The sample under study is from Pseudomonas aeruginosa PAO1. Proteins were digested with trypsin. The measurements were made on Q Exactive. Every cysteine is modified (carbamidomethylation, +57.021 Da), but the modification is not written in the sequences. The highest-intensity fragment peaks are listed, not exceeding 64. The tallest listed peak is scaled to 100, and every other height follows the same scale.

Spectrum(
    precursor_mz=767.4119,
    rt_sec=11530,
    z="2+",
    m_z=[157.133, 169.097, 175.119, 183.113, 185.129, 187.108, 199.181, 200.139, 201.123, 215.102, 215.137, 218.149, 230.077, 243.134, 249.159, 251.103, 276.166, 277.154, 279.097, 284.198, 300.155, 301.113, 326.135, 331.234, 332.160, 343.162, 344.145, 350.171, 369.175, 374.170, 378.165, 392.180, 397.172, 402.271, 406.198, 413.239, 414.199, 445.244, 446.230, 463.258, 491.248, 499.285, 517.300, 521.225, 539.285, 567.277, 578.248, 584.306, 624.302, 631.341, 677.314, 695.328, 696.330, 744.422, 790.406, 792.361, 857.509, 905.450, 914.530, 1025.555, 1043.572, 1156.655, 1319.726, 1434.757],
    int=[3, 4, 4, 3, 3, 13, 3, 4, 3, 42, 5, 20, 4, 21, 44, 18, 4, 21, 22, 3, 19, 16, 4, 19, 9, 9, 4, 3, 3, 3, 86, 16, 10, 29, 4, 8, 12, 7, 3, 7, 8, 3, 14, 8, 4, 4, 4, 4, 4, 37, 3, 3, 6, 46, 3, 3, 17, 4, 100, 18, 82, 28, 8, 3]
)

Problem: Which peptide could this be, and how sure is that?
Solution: VDYLEGLLNDALAK (prob. 0.99)

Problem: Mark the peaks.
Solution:
157.13,internal-AL-CO
185.13,internal-AL
187.11,a2
200.14,y2-H2O
201.12,y2-NH3
215.10,b2
215.14,internal-LE-CO
218.15,y2
230.08,internal-ND
243.13,internal-LE
249.16,internal-YL-CO
251.10,internal-DY-CO
277.15,internal-YL
279.10,internal-DY
284.20,internal-GLL
300.16,internal-LEG
301.11,internal-NDA
331.23,y3
343.16,internal-LND
350.17,a3
378.17,b3
392.18,internal-DYL
402.27,y4
406.20,internal-YLE
413.24,internal-LEGL
414.20,internal-LNDA
463.26,a4
491.25,b4
499.29,y5-H2O
517.30,y5
521.23,internal-DYLE
631.34,y6
677.31,b6
744.42,y7
790.41,b7
857.51,y8
914.53,y9
1025.56,y10-H2O
1043.57,y10
1156.66,y11
1319.73,y12
1434.76,y13

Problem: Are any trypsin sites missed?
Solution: No, none.